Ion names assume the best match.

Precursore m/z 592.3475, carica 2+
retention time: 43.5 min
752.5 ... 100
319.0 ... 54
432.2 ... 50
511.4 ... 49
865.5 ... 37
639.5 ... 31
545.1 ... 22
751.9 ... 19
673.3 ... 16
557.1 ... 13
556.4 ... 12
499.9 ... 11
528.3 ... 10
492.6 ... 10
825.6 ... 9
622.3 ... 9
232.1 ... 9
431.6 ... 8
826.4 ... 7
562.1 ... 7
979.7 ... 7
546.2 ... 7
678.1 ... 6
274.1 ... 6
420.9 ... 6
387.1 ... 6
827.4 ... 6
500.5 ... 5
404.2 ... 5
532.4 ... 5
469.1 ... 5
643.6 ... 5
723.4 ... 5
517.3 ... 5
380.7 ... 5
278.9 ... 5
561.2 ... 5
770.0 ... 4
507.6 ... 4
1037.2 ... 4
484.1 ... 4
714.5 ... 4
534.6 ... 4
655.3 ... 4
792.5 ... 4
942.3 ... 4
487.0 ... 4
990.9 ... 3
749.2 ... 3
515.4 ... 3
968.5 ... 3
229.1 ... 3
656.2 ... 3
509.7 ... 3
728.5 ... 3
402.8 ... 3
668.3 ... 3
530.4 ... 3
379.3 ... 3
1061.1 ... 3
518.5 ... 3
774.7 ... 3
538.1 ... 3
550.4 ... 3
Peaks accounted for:
ion	m/z
y5+	511.4
y6+ +Q	639.5
y7+ +I	752.5
y8+ +I	865.5
y9+ +N	979.7
b2+ +[Carbamidomethyl]-FN	319.0
b3+ +I	432.2
b4+ +I	545.1
b5+ +Q	673.3
y6-NH3+	622.3
b4-NH3+	528.3
b5-H2O+	655.3
a3+	404.2
a4+	517.3
b4+ isotope	546.2
Peptide call: [Carbamidomethyl]-FNIIQPGPIK (prob. 0.70)
Precursor neutral mass: 1182.680 Da

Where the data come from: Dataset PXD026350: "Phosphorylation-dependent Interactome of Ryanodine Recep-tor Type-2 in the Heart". Biological source: Mus musculus. Sample conditions: material: heart ventricle lysate. The peptides come from proteins digested with trypsin. Run on LTQ Orbitrap Discovery, fragmented with CID. Low-resolution MS/MS; allow 0.5 m/z on fragment masses.